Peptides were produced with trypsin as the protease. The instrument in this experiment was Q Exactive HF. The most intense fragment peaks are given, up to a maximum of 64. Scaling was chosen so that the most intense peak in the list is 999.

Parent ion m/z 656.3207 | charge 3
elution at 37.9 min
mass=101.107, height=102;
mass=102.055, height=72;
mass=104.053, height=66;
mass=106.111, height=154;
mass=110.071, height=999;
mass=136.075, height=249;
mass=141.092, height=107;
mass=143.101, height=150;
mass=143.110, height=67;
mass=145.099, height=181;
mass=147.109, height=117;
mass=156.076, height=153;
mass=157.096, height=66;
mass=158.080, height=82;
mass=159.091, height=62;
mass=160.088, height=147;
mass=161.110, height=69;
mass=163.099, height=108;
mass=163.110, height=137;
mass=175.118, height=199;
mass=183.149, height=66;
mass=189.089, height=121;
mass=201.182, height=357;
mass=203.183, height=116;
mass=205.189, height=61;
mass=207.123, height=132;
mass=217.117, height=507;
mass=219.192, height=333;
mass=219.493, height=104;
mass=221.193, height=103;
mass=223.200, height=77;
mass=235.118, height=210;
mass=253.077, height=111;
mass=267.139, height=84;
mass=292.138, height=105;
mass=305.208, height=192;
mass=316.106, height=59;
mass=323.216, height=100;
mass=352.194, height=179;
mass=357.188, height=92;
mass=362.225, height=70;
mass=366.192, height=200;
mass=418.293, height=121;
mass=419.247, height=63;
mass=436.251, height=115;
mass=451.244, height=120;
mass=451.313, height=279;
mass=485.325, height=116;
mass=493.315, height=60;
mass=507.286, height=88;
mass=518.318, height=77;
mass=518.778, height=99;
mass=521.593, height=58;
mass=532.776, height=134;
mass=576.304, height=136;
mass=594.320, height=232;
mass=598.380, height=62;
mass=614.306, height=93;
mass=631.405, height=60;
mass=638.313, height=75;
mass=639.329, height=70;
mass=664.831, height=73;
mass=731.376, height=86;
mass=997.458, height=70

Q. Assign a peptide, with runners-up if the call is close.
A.
#1 [+304.2054]-MASHIGYYTPHGMPT (0.99)

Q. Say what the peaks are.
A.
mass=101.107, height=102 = ?;
mass=102.055, height=72 = y1-H2O;
mass=104.053, height=66 = immonium M;
mass=106.111, height=154 = ?;
mass=110.071, height=999 = immonium H;
mass=136.075, height=249 = immonium Y;
mass=141.092, height=107 = ?;
mass=143.101, height=150 = ?;
mass=143.110, height=67 = ?;
mass=145.099, height=181 = ?;
mass=147.109, height=117 = ?;
mass=156.076, height=153 = ?;
mass=157.096, height=66 = ?;
mass=158.080, height=82 = ?;
mass=159.091, height=62 = ?;
mass=160.088, height=147 = ?;
mass=161.110, height=69 = ?;
mass=163.099, height=108 = ?;
mass=163.110, height=137 = ?;
mass=175.118, height=199 = ?;
mass=183.149, height=66 = ?;
mass=189.089, height=121 = ?;
mass=201.182, height=357 = ?;
mass=203.183, height=116 = ?;
mass=205.189, height=61 = ?;
mass=207.123, height=132 = ?;
mass=217.117, height=507 = y2;
mass=219.192, height=333 = ?;
mass=219.493, height=104 = ?;
mass=221.193, height=103 = ?;
mass=223.200, height=77 = ?;
mass=235.118, height=210 = ?;
mass=253.077, height=111 = ?;
mass=267.139, height=84 = ?;
mass=292.138, height=105 = internal PHG;
mass=305.208, height=192 = ?;
mass=316.106, height=59 = ?;
mass=323.216, height=100 = ?;
mass=352.194, height=179 = ?;
mass=357.188, height=92 = b4-H2O++;
mass=362.225, height=70 = ?;
mass=366.192, height=200 = b4++;
mass=418.293, height=121 = ?;
mass=419.247, height=63 = ?;
mass=436.251, height=115 = b1;
mass=451.244, height=120 = b6++;
mass=451.313, height=279 = ?;
mass=485.325, height=116 = ?;
mass=493.315, height=60 = ?;
mass=507.286, height=88 = b2;
mass=518.318, height=77 = ?;
mass=518.778, height=99 = ?;
mass=521.593, height=58 = ?;
mass=532.776, height=134 = b7++;
mass=576.304, height=136 = b3-H2O;
mass=594.320, height=232 = b3;
mass=598.380, height=62 = ?;
mass=614.306, height=93 = b8++;
mass=631.405, height=60 = ?;
mass=638.313, height=75 = ?;
mass=639.329, height=70 = ?;
mass=664.831, height=73 = b9++;
mass=731.376, height=86 = b4;
mass=997.458, height=70 = ?

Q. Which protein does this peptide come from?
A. RING-type domain-containing protein (C7M84_019416, A0A3R7SIQ6), residues 151 to 165.